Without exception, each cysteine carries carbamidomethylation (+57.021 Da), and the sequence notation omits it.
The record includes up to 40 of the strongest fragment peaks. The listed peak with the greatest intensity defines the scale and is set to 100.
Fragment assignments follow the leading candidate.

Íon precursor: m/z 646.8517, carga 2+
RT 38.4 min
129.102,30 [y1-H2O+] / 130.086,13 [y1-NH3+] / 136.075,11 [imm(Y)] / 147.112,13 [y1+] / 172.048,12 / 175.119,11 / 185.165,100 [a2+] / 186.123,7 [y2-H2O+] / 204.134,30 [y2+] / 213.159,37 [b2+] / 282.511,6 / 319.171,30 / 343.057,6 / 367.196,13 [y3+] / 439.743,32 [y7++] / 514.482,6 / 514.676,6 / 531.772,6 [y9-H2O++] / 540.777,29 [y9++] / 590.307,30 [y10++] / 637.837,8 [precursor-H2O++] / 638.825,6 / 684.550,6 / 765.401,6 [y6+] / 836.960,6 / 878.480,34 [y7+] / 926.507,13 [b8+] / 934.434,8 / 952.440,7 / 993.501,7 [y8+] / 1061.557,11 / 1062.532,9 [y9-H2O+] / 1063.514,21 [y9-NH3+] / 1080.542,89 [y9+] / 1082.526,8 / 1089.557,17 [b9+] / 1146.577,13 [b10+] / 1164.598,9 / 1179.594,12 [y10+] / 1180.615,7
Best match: IVSDLRNQYGK
Estimated confidence: very strong
Mods: none; Share of listed intensity explained: 80%; Observed mass: 1291.689 Da; Residues whose order the peaks leave open: R6-Q8

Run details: The sample under study is from Bacillus atrophaeus ATCC 9372. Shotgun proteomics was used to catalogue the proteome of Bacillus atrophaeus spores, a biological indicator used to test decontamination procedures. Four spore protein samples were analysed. Recorded for this sample: strain: ATCC 9372; material: spores; extract: SDS-PAGE single band, trypsin digest. Enzyme: trypsin. The measurements were made on Q Exactive HF.